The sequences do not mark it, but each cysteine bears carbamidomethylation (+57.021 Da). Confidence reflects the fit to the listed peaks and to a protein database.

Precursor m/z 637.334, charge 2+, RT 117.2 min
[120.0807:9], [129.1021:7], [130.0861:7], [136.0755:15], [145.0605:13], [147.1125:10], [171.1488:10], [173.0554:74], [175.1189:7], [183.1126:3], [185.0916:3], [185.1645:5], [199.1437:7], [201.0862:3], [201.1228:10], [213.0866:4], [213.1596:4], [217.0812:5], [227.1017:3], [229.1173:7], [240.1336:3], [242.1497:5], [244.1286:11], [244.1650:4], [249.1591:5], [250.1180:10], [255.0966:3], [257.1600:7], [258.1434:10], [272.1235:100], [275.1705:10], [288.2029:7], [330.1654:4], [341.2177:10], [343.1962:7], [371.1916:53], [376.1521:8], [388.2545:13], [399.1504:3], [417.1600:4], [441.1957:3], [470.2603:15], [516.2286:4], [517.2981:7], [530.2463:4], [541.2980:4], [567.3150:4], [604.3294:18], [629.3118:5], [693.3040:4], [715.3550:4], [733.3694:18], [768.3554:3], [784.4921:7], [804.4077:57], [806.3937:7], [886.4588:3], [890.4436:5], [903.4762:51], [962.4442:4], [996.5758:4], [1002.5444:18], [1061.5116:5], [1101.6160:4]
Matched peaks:
- y(1)-H2O, 129.1021
- y(1)-NH3, 130.0861
- a(1), 145.0605
- y(1), 147.1125
- VV-CO internal, 171.1488
- b(1), 173.0554
- VV internal, 199.1437
- AE internal, 201.0862
- ES internal, 217.0812
- LQ internal, 242.1497
- a(2), 244.1286
- y(2)-H2O, 257.1600
- y(2)-NH3, 258.1434
- b(2), 272.1235
- y(2), 275.1705
- SEL internal, 330.1654
- a(3), 343.1962
- b(3), 371.1916
- y(3), 388.2545
- AESE internal, 417.1600
- b(4), 470.2603
- y(4), 517.2981
- b(5), 541.2980
- y(5), 604.3294
- y(6)-H2O, 715.3550
- y(6), 733.3694
- y(7), 804.4077
- y(8), 903.4762
- y(9), 1002.5444
- y(10), 1101.6160
Likeliest peptide: [+43.0058]-EVVVAESELQK, confident, 99%
Modifications: carbamylation on the N-terminus; Elemental formula: C54H92N14O21; Intensity explained: 75%; From protein: Protein DPCD (DPCD, Q9BVM2); Location: 175-185; Precursor neutral mass: 1272.653 Da; Order taken from the database: none

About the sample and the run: Taxonomy: Homo sapiens. Experimental condition: run type: fraction series; strain: HEK293; material: cells; dose: 250 µg peptide; fraction: 01. The protease used was trypsin. Acquired with HCD fragmentation.